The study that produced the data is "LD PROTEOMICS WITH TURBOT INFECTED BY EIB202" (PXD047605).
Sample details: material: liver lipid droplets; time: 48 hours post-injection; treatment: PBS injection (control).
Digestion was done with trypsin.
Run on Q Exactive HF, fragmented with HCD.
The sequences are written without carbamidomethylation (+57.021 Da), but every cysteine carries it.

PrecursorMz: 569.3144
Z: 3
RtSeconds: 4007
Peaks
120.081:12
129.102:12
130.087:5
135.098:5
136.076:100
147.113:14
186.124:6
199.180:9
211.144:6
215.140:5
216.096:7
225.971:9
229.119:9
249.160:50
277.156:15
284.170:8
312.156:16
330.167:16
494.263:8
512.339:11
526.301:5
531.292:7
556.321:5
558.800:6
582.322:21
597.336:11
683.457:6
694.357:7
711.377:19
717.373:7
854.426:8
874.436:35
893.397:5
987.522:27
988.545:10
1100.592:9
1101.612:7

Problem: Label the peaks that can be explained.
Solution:
mz,ion
147.11,y1 +K
284.17,y2 +H
526.30,y4 +EL
597.34,y5 +A
711.38,y6 +N
874.44,y7 +Y
987.52,y8 +L
494.26,y8++
1100.59,y9 +L
277.16,b2 +YL
129.10,y1-H2O
130.09,y1-NH3
694.36,y6-NH3
249.16,a2
215.14,internal-TL
229.12,internal-LD
312.16,internal-LDT-H2O
330.17,internal-LDT
136.08,Y immonium

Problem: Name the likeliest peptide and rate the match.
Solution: YLLDTLLYNAELHK
Reliability: probable

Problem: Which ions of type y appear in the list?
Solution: y1, y2, y4, y5, y6, y7, y8 and y9.

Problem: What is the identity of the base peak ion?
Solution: That peak, m/z 136.076, is Y immonium: the immonium ion of tyrosine.

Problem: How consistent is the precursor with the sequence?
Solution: From the calculated m/z, 569.3102, an error of +7.4 ppm follows.